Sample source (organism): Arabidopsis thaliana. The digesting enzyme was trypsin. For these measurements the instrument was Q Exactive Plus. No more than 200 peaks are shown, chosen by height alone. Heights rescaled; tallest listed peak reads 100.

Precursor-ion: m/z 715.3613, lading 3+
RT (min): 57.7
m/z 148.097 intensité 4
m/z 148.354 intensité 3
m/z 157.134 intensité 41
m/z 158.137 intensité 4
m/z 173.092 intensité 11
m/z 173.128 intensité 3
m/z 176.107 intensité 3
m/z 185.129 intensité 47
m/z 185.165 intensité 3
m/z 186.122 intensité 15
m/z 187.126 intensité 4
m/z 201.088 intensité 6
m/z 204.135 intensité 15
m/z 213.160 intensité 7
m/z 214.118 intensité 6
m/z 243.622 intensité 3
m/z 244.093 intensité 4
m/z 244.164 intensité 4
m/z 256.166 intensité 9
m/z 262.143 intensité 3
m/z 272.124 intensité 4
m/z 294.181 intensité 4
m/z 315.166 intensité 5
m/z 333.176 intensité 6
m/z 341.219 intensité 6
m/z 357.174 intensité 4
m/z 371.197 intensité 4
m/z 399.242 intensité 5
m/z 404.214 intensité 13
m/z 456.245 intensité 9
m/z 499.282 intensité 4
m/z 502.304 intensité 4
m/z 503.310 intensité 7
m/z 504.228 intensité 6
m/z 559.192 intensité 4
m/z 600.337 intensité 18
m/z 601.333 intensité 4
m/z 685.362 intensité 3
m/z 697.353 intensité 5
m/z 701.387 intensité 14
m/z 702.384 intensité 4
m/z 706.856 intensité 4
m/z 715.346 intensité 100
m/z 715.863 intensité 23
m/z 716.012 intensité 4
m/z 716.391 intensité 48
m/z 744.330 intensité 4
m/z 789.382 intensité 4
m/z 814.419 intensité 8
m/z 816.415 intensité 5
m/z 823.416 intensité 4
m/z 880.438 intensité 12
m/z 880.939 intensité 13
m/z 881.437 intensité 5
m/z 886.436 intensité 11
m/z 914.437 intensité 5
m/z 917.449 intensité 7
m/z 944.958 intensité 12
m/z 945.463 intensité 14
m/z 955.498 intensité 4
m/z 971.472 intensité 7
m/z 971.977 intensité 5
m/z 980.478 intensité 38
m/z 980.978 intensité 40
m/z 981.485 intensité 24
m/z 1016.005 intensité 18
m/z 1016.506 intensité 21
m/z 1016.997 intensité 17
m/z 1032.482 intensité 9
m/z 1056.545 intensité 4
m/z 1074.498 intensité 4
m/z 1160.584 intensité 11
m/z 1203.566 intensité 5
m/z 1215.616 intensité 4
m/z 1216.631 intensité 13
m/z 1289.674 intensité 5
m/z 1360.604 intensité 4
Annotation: 204.135 -> y2 +GK | 333.176 -> y3 +E | 404.214 -> y4 +A | 600.337 -> y6 +PV | 701.387 -> y7 +T | 816.415 -> y8 +D | 917.449 -> y9 +T | 1032.482 -> y10 +D | 1160.584 -> y11 +K | 880.438 -> y16^2 | 944.958 -> y17^2 +E | 980.478 -> y18^2 +A | 1016.005 -> y19^2 +A | 185.129 -> b2 +LA | 256.166 -> b3 +A | 186.122 -> y2-H2O | 315.166 -> y3-H2O | 814.419 -> y15-NH3^2 | 971.472 -> y18-H2O^2 | 157.134 -> a2 | 173.092 -> int AE-CO | 201.088 -> int AE | 244.093 -> int EN | 272.124 -> int AAE | 357.174 -> int ENI | 158.137 -> a2+i | 187.126 -> y2-H2O+i | 702.384 -> y7+i | 880.939 -> y16^2+i | 881.437 -> y16^2+2i | 945.463 -> y17^2+i | 971.977 -> y18-H2O^2+i | 980.978 -> y18^2+i | 981.485 -> y18^2+2i | 1016.506 -> y19^2+i
Top candidate: LAAEDENIKKDTDTPVAEGK
Chance of being right: 99%
Elemental formula: C90H150N24O36
Calculated mass: 2143.0645 Da
Precursor mass error: -1.1 ppm
Intensity explained: 56%
Measured neutral mass: 2143.062 Da